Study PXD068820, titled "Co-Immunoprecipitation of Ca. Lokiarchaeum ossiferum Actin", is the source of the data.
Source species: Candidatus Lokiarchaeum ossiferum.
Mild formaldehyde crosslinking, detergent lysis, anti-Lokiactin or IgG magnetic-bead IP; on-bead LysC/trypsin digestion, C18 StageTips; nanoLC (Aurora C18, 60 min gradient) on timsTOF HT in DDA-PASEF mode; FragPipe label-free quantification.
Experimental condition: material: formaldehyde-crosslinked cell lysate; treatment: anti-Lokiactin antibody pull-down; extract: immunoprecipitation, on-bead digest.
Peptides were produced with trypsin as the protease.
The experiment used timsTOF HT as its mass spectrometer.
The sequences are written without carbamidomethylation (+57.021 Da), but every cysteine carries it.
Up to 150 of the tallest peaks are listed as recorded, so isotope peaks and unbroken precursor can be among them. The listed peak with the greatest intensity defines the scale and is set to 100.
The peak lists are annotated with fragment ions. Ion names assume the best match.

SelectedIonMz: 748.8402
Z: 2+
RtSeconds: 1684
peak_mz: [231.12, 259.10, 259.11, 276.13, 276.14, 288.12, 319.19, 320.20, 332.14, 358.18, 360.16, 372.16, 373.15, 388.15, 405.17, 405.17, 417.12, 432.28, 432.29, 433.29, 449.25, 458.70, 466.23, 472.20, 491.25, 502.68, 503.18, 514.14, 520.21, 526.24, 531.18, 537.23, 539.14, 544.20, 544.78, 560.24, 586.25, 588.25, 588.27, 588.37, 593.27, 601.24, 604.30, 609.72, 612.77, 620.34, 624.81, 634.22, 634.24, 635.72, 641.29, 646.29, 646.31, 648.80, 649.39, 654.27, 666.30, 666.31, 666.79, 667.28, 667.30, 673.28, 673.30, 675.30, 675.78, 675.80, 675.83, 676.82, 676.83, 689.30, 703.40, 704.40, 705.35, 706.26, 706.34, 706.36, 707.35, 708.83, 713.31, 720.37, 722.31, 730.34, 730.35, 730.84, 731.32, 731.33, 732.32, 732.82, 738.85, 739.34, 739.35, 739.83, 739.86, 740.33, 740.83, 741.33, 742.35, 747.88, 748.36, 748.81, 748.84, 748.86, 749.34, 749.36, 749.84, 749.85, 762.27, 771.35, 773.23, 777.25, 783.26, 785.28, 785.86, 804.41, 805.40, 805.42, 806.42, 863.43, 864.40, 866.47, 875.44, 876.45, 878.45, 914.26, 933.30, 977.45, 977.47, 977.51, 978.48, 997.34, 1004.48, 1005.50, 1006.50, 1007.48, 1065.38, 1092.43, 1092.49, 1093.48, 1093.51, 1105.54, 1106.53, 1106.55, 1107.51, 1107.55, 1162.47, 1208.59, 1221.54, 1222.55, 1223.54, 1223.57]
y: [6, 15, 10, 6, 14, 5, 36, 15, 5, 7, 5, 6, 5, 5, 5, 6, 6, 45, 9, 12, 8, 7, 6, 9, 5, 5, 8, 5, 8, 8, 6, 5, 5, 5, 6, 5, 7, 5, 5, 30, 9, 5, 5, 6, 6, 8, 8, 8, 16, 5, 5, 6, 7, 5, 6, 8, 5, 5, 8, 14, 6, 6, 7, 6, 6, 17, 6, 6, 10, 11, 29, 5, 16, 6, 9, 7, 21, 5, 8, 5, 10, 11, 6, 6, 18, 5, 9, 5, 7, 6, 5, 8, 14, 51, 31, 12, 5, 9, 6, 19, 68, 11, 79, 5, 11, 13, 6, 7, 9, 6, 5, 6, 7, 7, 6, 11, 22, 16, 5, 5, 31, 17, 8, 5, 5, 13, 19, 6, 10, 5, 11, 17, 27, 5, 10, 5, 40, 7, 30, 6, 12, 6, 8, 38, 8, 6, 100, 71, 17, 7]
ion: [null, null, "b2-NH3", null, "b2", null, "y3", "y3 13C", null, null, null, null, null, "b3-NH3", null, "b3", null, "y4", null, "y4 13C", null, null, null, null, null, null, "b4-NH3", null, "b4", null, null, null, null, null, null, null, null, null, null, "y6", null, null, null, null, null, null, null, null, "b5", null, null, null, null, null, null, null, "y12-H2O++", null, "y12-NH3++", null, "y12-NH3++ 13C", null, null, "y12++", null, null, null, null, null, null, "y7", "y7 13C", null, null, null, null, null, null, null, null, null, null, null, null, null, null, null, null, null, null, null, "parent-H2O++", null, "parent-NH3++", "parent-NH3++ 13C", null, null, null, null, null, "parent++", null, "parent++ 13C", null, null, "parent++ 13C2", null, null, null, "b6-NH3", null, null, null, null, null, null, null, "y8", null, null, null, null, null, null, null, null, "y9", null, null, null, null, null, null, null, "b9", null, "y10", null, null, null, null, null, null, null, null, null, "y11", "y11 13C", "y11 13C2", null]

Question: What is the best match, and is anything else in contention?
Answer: {"FQEDNCDGVITAK": 0.99}
Probably co-isolated: GETTTEAVDAATAEK/2 at m/z 747.35, with b3 288.12, y9 875.44, y10 1004.48, y11 1105.54